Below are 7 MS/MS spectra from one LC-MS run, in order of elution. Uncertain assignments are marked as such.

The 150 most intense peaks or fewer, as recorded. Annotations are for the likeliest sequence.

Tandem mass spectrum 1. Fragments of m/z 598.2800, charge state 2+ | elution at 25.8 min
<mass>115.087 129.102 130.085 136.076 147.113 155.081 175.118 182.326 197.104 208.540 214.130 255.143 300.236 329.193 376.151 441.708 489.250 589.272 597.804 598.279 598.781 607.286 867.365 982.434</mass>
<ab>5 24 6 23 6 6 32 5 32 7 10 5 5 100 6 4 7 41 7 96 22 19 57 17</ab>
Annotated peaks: 175.118 is y1 +R, 329.193 is y3 +GP, 607.286 is y5 +YN(deam), 982.434 is y8 +PYD, 214.130 is b2 +GR, 589.272 is b5 +PYD, 867.365 is b7 +YN(deam), 255.143 is y2-NH3, 197.104 is b2-NH3, 598.279 is p 2+, 155.081 is internal GP, 376.151 is internal PYD, 136.076 is immonium Y, 598.781 is p 2+ isotope
Rank 1: GRPYDYN(deam)GPR
Match confidence: more likely than not, 80%
Other contenders: something unlisted (less likely, 20%)

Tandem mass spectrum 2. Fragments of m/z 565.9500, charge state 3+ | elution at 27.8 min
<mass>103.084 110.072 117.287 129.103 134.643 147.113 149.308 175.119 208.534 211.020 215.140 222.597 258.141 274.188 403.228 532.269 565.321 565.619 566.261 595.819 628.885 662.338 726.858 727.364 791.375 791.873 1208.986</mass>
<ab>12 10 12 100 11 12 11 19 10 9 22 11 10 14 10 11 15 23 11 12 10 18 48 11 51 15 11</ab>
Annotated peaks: 175.119 is y1 +R, 274.188 is y2 +V, 403.228 is y3 +E, 532.269 is y4 +E, 662.338 is y11 2+, 726.858 is y12 2+ +E, 791.375 is y13 2+ +E, 215.140 is a2, 565.619 is p 3+, 727.364 is y12 2+ isotope, 791.873 is y13 2+ isotope
Rank 1: LEEFRSDSAKEEVR isolated at M+1
Match confidence: almost certain, 99%

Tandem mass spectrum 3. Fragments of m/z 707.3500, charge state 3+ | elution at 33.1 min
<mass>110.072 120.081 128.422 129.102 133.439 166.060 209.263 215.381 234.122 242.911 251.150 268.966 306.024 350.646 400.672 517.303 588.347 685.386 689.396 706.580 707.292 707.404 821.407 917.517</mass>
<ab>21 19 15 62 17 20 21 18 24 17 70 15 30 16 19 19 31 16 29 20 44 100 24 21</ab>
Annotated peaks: 517.303 is y5, 588.347 is y6 +A, 689.396 is y7 +T, 917.517 is y9 +DL, 251.150 is b2 +LH, 129.102 is y1-H2O, 821.407 is b8-H2O, 110.072 is immonium H
Rank 1: LHTTGDLTM(ox)DTDLTAANGKK isolated at M+1
Match confidence: highly likely, 90%

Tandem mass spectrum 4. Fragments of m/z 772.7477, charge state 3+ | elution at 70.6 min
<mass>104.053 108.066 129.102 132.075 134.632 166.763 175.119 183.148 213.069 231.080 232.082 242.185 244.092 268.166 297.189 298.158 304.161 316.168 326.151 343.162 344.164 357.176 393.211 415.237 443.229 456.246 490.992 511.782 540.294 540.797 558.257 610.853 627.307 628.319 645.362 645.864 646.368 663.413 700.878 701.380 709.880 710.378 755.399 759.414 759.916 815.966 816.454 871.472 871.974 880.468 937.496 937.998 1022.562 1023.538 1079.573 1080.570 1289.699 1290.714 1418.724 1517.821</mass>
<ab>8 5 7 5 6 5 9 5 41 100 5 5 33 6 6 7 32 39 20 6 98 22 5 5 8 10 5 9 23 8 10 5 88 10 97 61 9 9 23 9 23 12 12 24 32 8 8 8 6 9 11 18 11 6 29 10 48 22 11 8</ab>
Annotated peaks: 175.119 is y1 +R, 304.161 is y2 +E, 627.307 is y5 +PPE, 755.399 is y6 +K, 1022.562 is y9 +PGL, 511.782 is y9 2+, 1079.573 is y10 +G, 540.294 is y10 2+, 1289.699 is y12 +PL, 645.362 is y12 2+, 709.880 is y13 2+ +E, 1517.821 is y14 +V, 759.414 is y14 2+, 815.966 is y15 2+ +L, 937.496 is y17 2+ +DQ, 231.080 is b2 +(+26)-M(ox)G, 344.164 is b3 +L, 443.229 is b4 +V, 558.257 is b5 +D, 700.878 is y13-H2O 2+, 871.472 is y16-NH3 2+, 213.069 is b2-H2O, 326.151 is b3-H2O, 880.468 is b8-H2O, 316.168 is a3, 415.237 is a4, 242.185 is internal LK, 244.092 is internal DQ, 268.166 is internal PLG, 343.162 is internal VDQ, 357.176 is internal DQL, 456.246 is internal LVDQ, 104.053 is immonium M, 232.082 is b2 isotope, 540.797 is y10 2+ isotope, 645.864 is y12 2+ isotope, 646.368 is y12 2+ 2nd isotope, 701.380 is y13-H2O 2+ isotope, 710.378 is y13 2+ isotope, 759.916 is y14 2+ isotope, 871.974 is y16-NH3 2+ isotope, 937.998 is y17 2+ isotope, 1080.570 is y10 isotope
Rank 1: (+26)-M(ox)GLVDQLVEPLGPGLKPPEER
Match confidence: highly likely, 85%
Other contenders: something unlisted (less likely, 15%)

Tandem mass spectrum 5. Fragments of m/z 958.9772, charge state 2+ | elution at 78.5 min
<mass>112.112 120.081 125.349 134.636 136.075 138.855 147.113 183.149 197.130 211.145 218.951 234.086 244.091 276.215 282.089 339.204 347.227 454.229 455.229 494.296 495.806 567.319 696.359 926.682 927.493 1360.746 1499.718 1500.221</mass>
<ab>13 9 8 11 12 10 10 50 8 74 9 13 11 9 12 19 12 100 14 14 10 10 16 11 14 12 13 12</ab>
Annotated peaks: 147.113 is y1 +K, 347.227 is y3 +SI, 494.296 is y4 +F, 927.493 is y8, 211.145 is b2 +(+26)-IA, 339.204 is b3 +Q, 454.229 is b4 +D, 567.319 is b5 +L, 696.359 is b6 +E, 112.112 is a1, 183.149 is a2, 244.091 is internal QD, 120.081 is immonium F, 136.075 is immonium Y, 455.229 is b4 isotope
Rank 1: (+26)-IAQDLEMYGVNYFSIK
Match confidence: highly likely, 90%

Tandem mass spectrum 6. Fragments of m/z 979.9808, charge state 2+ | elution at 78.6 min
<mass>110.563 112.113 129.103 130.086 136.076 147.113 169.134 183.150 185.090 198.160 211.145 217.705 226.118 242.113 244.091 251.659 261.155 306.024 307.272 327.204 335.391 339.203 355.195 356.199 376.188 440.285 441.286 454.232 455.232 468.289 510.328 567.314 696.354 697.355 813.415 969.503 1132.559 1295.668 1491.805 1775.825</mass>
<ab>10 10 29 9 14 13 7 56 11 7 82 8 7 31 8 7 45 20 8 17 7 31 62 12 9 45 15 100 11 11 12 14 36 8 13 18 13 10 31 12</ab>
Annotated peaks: 147.113 is y1 +K, 813.415 is y6, 969.503 is y8 +GV, 1132.559 is y9 +Y, 211.145 is b2 +(+26)-IA, 339.203 is b3 +Q, 454.232 is b4 +D, 567.314 is b5 +L, 696.354 is b6 +E, 129.103 is y1-H2O, 130.086 is y1-NH3, 112.113 is a1, 183.150 is a2, 244.091 is internal QD, 136.076 is immonium Y, 455.232 is b4 isotope, 697.355 is b6 isotope
Rank 1: (+26)-IAQDLEMYGVNYFEIK
Match confidence: highly likely, 90%

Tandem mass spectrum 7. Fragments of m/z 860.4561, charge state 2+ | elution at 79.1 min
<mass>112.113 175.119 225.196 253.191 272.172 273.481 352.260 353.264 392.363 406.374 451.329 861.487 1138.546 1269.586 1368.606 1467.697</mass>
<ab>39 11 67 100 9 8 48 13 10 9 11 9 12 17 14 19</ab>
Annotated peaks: 175.119 is y1 +R, 1138.546 is y10, 1269.586 is y11 +M, 253.191 is b2 +(+26)-II, 352.260 is b3 +V, 451.329 is b4 +V, 112.113 is a1, 225.196 is a2, 353.264 is b3 isotope
Rank 1: (+26)-IIVVMDAYGSELVER
Match confidence: about even, 40%
Other contenders: something unlisted (about even, 60%)

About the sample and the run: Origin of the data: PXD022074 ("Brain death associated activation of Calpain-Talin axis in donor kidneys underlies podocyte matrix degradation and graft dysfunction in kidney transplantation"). Derived from Homo sapiens. The enzyme used for digestion was trypsin. Acquired on Q Exactive HF.